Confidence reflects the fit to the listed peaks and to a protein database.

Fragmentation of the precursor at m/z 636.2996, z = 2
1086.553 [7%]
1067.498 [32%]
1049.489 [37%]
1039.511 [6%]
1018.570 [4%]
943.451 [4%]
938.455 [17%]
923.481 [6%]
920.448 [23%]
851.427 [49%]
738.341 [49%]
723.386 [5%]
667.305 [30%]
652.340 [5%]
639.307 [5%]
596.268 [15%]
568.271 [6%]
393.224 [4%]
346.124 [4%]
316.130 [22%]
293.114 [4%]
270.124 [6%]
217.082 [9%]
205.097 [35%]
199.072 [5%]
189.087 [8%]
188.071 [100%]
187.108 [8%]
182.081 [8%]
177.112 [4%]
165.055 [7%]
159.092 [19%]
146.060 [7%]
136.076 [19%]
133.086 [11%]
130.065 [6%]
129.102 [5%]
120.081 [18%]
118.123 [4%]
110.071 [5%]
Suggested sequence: SEELHAALSEW (99%)
Mods: none; Elemental formula: C56H82N14O20; Bond coverage: 8 of 10; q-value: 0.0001; Protein: E3 ubiquitin-protein ligase TRIM31 (TRIM31, Q9BZY9); Location: 401-411
Ion assignments: immonium H at 110.071 | immonium W at 159.092 | a2 at 189.087 | b2-H2O at 199.072 | y1 at 205.097 | b2 at 217.082 | y2-H2O at 316.130 | b3 at 346.124 | internal LHAA at 393.224 | a5 at 568.271 | b5 at 596.268 | a6 at 639.307 | b6 at 667.305 | b7 at 738.341 | b8 at 851.427 | b9-H2O at 920.448 | b9 at 938.455 | a10 at 1039.511 | b10-H2O at 1049.489 | b10 at 1067.498

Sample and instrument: The sample material stems from Homo sapiens. The workflow contained no protease digestion step. MS instrument: Orbitrap Ascend.